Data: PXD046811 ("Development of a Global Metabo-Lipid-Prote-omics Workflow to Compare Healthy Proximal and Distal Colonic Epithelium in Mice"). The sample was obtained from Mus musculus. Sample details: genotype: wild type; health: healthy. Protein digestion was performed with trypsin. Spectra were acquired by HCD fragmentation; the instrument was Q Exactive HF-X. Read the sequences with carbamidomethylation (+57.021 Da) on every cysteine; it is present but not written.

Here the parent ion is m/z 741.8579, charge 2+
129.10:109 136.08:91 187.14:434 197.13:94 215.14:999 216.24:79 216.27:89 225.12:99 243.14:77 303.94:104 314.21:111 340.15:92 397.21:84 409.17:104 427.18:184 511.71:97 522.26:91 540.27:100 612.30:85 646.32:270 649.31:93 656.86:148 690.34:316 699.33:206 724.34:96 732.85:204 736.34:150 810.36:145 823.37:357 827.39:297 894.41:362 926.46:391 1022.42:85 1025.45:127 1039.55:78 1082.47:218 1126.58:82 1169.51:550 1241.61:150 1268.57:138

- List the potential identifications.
  TLVSGMASSACAATR (confident)

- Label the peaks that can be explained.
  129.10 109 n/a
136.08 91 n/a
187.14 434 a2
197.13 94 b2-18
215.14 999 b2
216.24 79 n/a
216.27 89 n/a
225.12 99 n/a
243.14 77 n/a
303.94 104 n/a
314.21 111 b3
340.15 92 n/a
397.21 84 n/a
409.17 104 n/a
427.18 184 n/a
511.71 97 n/a
522.26 91 n/a
540.27 100 n/a
612.30 85 n/a
646.32 270 n/a
649.31 93 y6
656.86 148 n/a
690.34 316 n/a
699.33 206 n/a
724.34 96 n/a
732.85 204 precursor-18^2+
736.34 150 y7
810.36 145 n/a
823.37 357 y8
827.39 297 n/a
894.41 362 y9
926.46 391 n/a
1022.42 85 n/a
1025.45 127 y10
1039.55 78 n/a
1082.47 218 y11
1126.58 82 n/a
1169.51 550 y12
1241.61 150 n/a
1268.57 138 y13
Another precursor seems to contribute: ELDSLVQSSQYSK [z=2] - b2 243.14, y3 397.21, y5 612.30, y6 699.33, y7 827.39, y8 926.46, y9 1039.55, y10 1126.58, y11 1241.61